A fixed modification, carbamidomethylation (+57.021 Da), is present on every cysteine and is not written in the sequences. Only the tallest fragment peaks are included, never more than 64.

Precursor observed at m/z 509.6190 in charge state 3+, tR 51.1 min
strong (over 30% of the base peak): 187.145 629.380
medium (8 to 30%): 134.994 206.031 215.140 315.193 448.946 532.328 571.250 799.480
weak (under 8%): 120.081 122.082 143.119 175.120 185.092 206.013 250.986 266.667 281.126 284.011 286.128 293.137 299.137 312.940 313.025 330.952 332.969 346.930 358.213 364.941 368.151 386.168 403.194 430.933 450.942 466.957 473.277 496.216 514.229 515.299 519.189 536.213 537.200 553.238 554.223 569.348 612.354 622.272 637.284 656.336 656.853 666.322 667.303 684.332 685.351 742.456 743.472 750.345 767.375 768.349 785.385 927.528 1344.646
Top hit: TLPSNSQGIPPFLR
How sure: confident
Modified residues: none
Formula: C69H111N19O20
Matched intensity: 66%
Protein: Proto-oncogene c-Rel (REL, Q04864)
Location: 435-448
Protein's organism: Homo sapiens
Order taken from the database: T1-L2, P3-S6, P11-L13
Assignments:
ion	m/z
immonium F	120.081
y1	175.120
internal PS	185.092
a2	187.145
b2	215.140
y4^2	266.667
internal PSN-H2O	281.126
internal PSN	299.137
y5^2	315.193
internal PFL	358.213
internal PSNS	386.168
internal PSNSQ	514.229
y4-NH3	515.299
y4	532.328
internal PSNSQG	571.250
y5-NH3	612.354
y5	629.380
y12^2	656.853
y6	742.456
b8-H2O	767.375
b8-NH3	768.349
b8	785.385
y7	799.480
y8	927.528

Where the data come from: The analysed material came from Homo sapiens. Digestion of the proteins employed trypsin. For these spectra the fragmentation method was HCD.